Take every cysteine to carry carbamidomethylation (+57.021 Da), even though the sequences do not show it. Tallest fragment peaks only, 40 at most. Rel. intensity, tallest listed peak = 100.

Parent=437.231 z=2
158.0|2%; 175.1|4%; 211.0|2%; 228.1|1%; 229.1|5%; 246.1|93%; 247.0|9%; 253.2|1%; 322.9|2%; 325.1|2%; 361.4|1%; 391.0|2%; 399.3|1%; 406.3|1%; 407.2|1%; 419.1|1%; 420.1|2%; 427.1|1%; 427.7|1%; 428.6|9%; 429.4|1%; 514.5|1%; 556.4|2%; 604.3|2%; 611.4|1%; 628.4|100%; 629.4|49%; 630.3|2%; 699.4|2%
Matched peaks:
y1	175.1
y2	246.1
y5	604.3
b5	628.4
b6	699.4
b5+i	629.4
Best candidate: IRENDAR 0.98
Modified residues: none
Calculated monoisotopic mass: 872.4464 Da
Species: Mus musculus
Precursor neutral mass: 872.447 Da
Order taken from the database: I1-R2, E3-D5

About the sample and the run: The sample derives from Mus musculus. Recorded for this sample: strain: Neuro2A; material: cells; extract: FLAG immunoprecipitate. Cleaved with trypsin. Instrument of acquisition: LTQ Orbitrap. Fragments were measured at unit resolution, so match them within 0.5 m/z.